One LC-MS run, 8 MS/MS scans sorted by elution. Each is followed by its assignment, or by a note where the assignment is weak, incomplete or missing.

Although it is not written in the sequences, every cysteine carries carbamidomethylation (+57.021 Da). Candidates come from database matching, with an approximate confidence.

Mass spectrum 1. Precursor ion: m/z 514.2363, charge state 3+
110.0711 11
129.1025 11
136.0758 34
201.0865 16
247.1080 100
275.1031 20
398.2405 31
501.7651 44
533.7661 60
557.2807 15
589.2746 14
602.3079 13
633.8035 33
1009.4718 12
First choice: [Gln->pyro-Glu]-QYAEGNM[Oxidation]GHRPGPK
Estimated confidence: low, 60%
Measured neutral mass: 1539.687 Da
Matched peaks:
110.0711 11 immonium H
129.1025 11 y1-H2O
136.0758 34 immonium Y
201.0865 16 int AE
247.1080 100 a2
275.1031 20 b2
398.2405 31 y4
501.7651 44 y10-CH4SO²⁺
533.7661 60 y10²⁺
557.2807 15 none
589.2746 14 y11-H2O²⁺
602.3079 13 none
633.8035 33 y12²⁺
1009.4718 12 none

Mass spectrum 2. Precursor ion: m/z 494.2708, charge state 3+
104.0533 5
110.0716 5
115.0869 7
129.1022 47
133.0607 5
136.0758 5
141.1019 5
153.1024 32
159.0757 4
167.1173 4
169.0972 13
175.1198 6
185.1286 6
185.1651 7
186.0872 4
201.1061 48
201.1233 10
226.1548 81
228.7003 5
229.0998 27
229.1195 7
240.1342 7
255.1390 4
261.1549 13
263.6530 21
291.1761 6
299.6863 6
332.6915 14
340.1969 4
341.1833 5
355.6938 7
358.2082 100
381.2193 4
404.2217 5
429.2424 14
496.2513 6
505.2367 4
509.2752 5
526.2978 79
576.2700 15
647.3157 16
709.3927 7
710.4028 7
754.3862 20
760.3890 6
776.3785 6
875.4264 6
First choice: QKANALTPMPAPKN
Estimated confidence: high, 90%
Monoisotopic mass: 1479.7868 Da
Bonds covered: 6 of 13
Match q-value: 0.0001
Measured neutral mass: 1479.791 Da
Stretches of unproven order: Q1-T7, P8-M9
Matched peaks:
104.0533 5 immonium M
110.0716 5 none
115.0869 7 none
129.1022 47 none
133.0607 5 y1
136.0758 5 none
141.1019 5 int PA-CO
153.1024 32 none
159.0757 4 none
167.1173 4 none
169.0972 13 int PA
175.1198 6 none
185.1286 6 int AL
185.1651 7 none
186.0872 4 int AN
201.1061 48 int PM-CO
201.1233 10 none
226.1548 81 int PK
228.7003 5 none
229.0998 27 int PM
229.1195 7 none
240.1342 7 b2-NH3
255.1390 4 y5-NH3²⁺
261.1549 13 y2
263.6530 21 y5²⁺
291.1761 6 none
299.6863 6 none
332.6915 14 none
340.1969 4 y3-H2O
341.1833 5 y3-NH3
355.6938 7 b7-NH3²⁺
358.2082 100 y3
381.2193 4 none
404.2217 5 b8-NH3²⁺
429.2424 14 y4
496.2513 6 b5-NH3
505.2367 4 none
509.2752 5 y5-NH3
526.2978 79 y5
576.2700 15 none
647.3157 16 none
709.3927 7 b7-H2O
710.4028 7 none
754.3862 20 y7
760.3890 6 none
776.3785 6 none
875.4264 6 none

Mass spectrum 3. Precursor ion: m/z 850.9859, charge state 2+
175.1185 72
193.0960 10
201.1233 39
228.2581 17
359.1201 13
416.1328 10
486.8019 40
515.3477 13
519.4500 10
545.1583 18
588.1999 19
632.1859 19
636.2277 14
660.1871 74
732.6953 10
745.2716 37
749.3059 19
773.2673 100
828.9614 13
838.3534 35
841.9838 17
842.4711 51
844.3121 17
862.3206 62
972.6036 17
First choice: TVIAQTDTKVEALRR
Estimated confidence: high, 90%
Monoisotopic mass: 1699.9581 Da
Bonds covered: 4 of 14
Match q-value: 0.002
Measured neutral mass: 1699.957 Da
Stretches of unproven order: T1-V2, I3-D7, T8-E11, A12-R14
Matched peaks:
175.1185 72 y1
193.0960 10 none
201.1233 39 b2
228.2581 17 none
359.1201 13 none
416.1328 10 none
486.8019 40 y8²⁺
515.3477 13 y4
519.4500 10 none
545.1583 18 none
588.1999 19 none
632.1859 19 none
636.2277 14 none
660.1871 74 none
732.6953 10 none
745.2716 37 none
749.3059 19 none
773.2673 100 none
828.9614 13 none
838.3534 35 none
841.9838 17 precursor-H2O²⁺
842.4711 51 precursor-NH3²⁺
844.3121 17 none
862.3206 62 none
972.6036 17 y8

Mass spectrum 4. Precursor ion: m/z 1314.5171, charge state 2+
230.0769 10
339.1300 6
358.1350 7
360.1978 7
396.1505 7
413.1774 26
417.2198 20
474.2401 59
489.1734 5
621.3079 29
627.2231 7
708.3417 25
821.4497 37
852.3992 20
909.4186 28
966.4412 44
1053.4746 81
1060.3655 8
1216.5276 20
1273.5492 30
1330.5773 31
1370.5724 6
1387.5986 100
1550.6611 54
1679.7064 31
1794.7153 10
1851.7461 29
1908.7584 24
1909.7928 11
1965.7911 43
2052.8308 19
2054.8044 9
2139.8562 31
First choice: GGDAGMSSGGGDEYGGGYSGGGSSFGGGQR
Estimated confidence: very high, 99%
Monoisotopic mass: 2627.0215 Da
Bonds covered: 23 of 29
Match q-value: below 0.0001
Measured neutral mass: 2627.020 Da
Stretches of unproven order: G1-D3, A4-G5, G22-S23, G28-R30
Matched peaks:
230.0769 10 b3
339.1300 6 none
358.1350 7 b5
360.1978 7 y3
396.1505 7 none
413.1774 26 none
417.2198 20 y4
474.2401 59 y5
489.1734 5 b6
621.3079 29 y6
627.2231 7 none
708.3417 25 y7
821.4497 37 none
852.3992 20 y9
909.4186 28 y10
966.4412 44 y11
1053.4746 81 y12
1060.3655 8 b13-H2O
1216.5276 20 y13
1273.5492 30 y14
1330.5773 31 y15
1370.5724 6 y16-NH3
1387.5986 100 y16
1550.6611 54 y17
1679.7064 31 y18
1794.7153 10 y19
1851.7461 29 y20
1908.7584 24 y21
1909.7928 11 none
1965.7911 43 y22
2052.8308 19 y23
2054.8044 9 none
2139.8562 31 y24

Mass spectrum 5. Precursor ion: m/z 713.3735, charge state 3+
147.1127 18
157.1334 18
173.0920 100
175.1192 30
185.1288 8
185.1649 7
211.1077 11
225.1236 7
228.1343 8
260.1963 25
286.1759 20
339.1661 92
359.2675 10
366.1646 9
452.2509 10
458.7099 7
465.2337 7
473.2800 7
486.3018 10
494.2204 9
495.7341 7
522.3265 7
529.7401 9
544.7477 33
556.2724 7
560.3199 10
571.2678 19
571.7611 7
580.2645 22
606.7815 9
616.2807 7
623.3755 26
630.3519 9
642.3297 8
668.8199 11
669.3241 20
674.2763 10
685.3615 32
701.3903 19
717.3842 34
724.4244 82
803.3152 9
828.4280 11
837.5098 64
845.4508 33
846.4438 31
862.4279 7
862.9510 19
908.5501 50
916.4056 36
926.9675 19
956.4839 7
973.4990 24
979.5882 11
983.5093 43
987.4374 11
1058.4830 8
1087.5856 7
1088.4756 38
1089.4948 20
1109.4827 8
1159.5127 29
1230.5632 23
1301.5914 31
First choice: TALEERSEGDAAALTTYVIK
Estimated confidence: very high, 99%
Monoisotopic mass: 2137.0903 Da
Bonds covered: 12 of 19
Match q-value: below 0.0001
Measured neutral mass: 2137.099 Da
Stretches of unproven order: T1-A2, E4-D10
Matched peaks:
147.1127 18 y1
157.1334 18 int AL-CO
173.0920 100 b2
175.1192 30 none
185.1288 8 int AL
185.1649 7 none
211.1077 11 none
225.1236 7 none
228.1343 8 none
260.1963 25 y2
286.1759 20 b3
339.1661 92 none
359.2675 10 y3
366.1646 9 int TTY
452.2509 10 none
458.7099 7 none
465.2337 7 int TTYV
473.2800 7 none
486.3018 10 none
494.2204 9 none
495.7341 7 none
522.3265 7 y4
529.7401 9 none
544.7477 33 b10²⁺
556.2724 7 none
560.3199 10 none
571.2678 19 b11-H2O²⁺
571.7611 7 b11-NH3²⁺
580.2645 22 b11²⁺
606.7815 9 b12-H2O²⁺
616.2807 7 none
623.3755 26 y5
630.3519 9 none
642.3297 8 none
668.8199 11 none
669.3241 20 none
674.2763 10 none
685.3615 32 none
701.3903 19 none
717.3842 34 none
724.4244 82 y6
803.3152 9 none
828.4280 11 none
837.5098 64 y7
845.4508 33 none
846.4438 31 none
862.4279 7 none
862.9510 19 none
908.5501 50 y8
916.4056 36 none
926.9675 19 y17²⁺
956.4839 7 none
973.4990 24 none
979.5882 11 y9
983.5093 43 y18²⁺
987.4374 11 none
1058.4830 8 none
1087.5856 7 none
1088.4756 38 b10
1089.4948 20 none
1109.4827 8 none
1159.5127 29 b11
1230.5632 23 b12
1301.5914 31 b13

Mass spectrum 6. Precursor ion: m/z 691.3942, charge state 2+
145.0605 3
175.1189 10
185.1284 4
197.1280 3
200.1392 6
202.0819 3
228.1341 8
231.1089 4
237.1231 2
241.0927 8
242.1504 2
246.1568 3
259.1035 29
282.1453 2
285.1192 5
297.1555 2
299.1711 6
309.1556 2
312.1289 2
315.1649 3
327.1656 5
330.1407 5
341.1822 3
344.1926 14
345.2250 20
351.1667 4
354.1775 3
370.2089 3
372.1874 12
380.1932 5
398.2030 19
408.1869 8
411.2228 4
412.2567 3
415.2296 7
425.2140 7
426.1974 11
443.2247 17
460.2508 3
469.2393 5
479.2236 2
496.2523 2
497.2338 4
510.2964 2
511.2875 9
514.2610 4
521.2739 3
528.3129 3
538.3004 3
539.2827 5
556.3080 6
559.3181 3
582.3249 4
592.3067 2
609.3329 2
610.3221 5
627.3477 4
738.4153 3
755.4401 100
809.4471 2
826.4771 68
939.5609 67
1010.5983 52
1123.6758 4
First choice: GSNLALAPVVDVAR
Estimated confidence: very high, 99%
Monoisotopic mass: 1380.7725 Da
Bonds covered: 11 of 13
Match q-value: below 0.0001
Measured neutral mass: 1380.774 Da
Stretches of unproven order: G1-S2, P8-V9
Matched peaks:
145.0605 3 b2
175.1189 10 y1
185.1284 4 int LA
197.1280 3 int PV
200.1392 6 int NL-CO
202.0819 3 int SN
228.1341 8 int NL
231.1089 4 a3
237.1231 2 none
241.0927 8 b3-H2O
242.1504 2 none
246.1568 3 y2
259.1035 29 b3
282.1453 2 none
285.1192 5 none
297.1555 2 int SNL-H2O
299.1711 6 int NLA
309.1556 2 none
312.1289 2 none
315.1649 3 int SNL
327.1656 5 none
330.1407 5 none
341.1822 3 none
344.1926 14 a4
345.2250 20 y3
351.1667 4 none
354.1775 3 b4-H2O
370.2089 3 none
372.1874 12 b4
380.1932 5 none
398.2030 19 none
408.1869 8 none
411.2228 4 int PVVD
412.2567 3 int NLAL
415.2296 7 a5
425.2140 7 b5-H2O
426.1974 11 b5-NH3
443.2247 17 b5
460.2508 3 y4
469.2393 5 none
479.2236 2 none
496.2523 2 none
497.2338 4 none
510.2964 2 none
511.2875 9 none
514.2610 4 none
521.2739 3 none
528.3129 3 a6
538.3004 3 b6-H2O
539.2827 5 b6-NH3
556.3080 6 b6
559.3181 3 y5
582.3249 4 none
592.3067 2 none
609.3329 2 b7-H2O
610.3221 5 b7-NH3
627.3477 4 b7
738.4153 3 y7-NH3
755.4401 100 y7
809.4471 2 y8-NH3
826.4771 68 y8
939.5609 67 y9
1010.5983 52 y10
1123.6758 4 y11

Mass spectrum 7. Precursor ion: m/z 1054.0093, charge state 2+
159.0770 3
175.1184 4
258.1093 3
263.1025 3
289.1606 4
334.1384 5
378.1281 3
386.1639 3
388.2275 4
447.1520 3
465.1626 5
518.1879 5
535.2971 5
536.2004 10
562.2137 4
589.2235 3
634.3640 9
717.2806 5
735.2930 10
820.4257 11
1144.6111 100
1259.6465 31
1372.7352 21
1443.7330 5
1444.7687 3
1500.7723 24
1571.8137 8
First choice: SDFDAAGAIDPNLGEVFVNR
Estimated confidence: very high, 99%
Monoisotopic mass: 2106.0018 Da
Bonds covered: 13 of 19
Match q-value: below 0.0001
Measured neutral mass: 2106.004 Da
Stretches of unproven order: S1-D4, P11-L13, G14-E15
Matched peaks:
159.0770 3 none
175.1184 4 y1
258.1093 3 int DAA
263.1025 3 int DF
289.1606 4 y2
334.1384 5 int FDA
378.1281 3 int DFD
386.1639 3 none
388.2275 4 y3
447.1520 3 b4-H2O
465.1626 5 b4
518.1879 5 b5-H2O
535.2971 5 y4
536.2004 10 b5
562.2137 4 none
589.2235 3 b6-H2O
634.3640 9 y5
717.2806 5 b8-H2O
735.2930 10 b8
820.4257 11 y7
1144.6111 100 y10
1259.6465 31 y11
1372.7352 21 y12
1443.7330 5 y13
1444.7687 3 none
1500.7723 24 y14
1571.8137 8 y15

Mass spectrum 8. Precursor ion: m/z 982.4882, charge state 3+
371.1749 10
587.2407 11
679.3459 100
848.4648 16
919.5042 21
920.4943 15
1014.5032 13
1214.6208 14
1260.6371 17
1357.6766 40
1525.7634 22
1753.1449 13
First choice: ERADAIIEGWYLGQETGHAAADVLFGR
Estimated confidence: low, 60%
Measured neutral mass: 2944.443 Da
Matched peaks:
371.1749 10 none
587.2407 11 none
679.3459 100 none
848.4648 16 y8
919.5042 21 y9
920.4943 15 none
1014.5032 13 none
1214.6208 14 y12
1260.6371 17 none
1357.6766 40 b25²⁺
1525.7634 22 none
1753.1449 13 none

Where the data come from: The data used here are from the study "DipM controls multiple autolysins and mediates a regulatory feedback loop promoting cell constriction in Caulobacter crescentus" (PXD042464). The sample is from Caulobacter vibrioides. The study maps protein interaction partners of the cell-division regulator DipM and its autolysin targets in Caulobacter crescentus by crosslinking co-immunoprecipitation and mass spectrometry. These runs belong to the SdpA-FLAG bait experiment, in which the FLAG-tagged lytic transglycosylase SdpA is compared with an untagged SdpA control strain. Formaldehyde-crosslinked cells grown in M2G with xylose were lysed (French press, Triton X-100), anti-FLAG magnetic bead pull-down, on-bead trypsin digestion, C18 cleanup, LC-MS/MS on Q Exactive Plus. Sample details: strain: NA1000 derivative; material: cells; extract: anti-FLAG co-immunoprecipitation after formaldehyde crosslinking. The peptides result from digestion with trypsin. MS2 spectra: HCD, acquired on Q Exactive Plus.